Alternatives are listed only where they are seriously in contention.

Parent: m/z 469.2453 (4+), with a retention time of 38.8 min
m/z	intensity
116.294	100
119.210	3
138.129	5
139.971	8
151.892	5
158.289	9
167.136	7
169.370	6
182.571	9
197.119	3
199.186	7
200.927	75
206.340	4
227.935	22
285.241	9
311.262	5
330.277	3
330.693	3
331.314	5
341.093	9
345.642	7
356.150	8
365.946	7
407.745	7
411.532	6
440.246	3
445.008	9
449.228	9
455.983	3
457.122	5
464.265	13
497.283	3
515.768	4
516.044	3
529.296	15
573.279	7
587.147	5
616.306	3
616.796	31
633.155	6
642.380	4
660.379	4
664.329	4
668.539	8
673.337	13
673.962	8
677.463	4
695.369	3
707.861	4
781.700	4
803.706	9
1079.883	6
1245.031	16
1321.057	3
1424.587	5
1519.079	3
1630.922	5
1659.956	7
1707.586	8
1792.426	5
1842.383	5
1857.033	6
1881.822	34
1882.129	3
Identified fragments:
y8++ 515.768
y9++ +N(+0.98) 573.279
y10++ +S 616.796
y10+++ 411.532
y11++ +L 673.337
y11+++ 449.228
b5+ 529.296
b6+ +L 642.380
y11-H2O++ 664.329
b4-H2O+ 440.246
b11-H2O++ 616.306
Call: KVETALSN(+0.98)YLELAEHR, 45%; alternatively something unlisted, 55%
Neutral mass: 1872.952 Da

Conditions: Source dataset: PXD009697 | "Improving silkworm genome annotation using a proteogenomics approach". Source organism: Bombyx mori. Proteins were digested with trypsin. Spectra from LTQ Orbitrap.